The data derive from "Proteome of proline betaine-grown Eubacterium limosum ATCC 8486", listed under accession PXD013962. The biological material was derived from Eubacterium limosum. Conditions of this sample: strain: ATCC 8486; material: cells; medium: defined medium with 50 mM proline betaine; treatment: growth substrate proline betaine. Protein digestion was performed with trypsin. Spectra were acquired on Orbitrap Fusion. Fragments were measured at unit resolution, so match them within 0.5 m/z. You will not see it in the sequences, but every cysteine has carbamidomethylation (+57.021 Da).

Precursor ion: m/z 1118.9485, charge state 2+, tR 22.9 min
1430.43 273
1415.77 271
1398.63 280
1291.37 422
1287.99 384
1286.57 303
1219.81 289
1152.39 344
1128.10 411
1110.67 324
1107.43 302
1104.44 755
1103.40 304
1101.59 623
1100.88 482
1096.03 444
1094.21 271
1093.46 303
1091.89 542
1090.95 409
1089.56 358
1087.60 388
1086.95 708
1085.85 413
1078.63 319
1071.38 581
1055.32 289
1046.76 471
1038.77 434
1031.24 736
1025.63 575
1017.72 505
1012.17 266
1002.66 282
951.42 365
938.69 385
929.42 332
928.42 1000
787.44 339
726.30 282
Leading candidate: ITEM(ox)ESDEN(deam)GSVSDYTEEGK
Confidence in the match: 0.75
Next best: none in contention
Observed mass: 2235.882 Da
Interpreted peaks: {"726.30": "y6", "928.42": "y8", "929.42": "y8 iso1", "951.42": "b8", "1012.17": "y18(2+)", "1286.57": "y12", "1398.63": "y13-NH3", "1415.77": "y13"}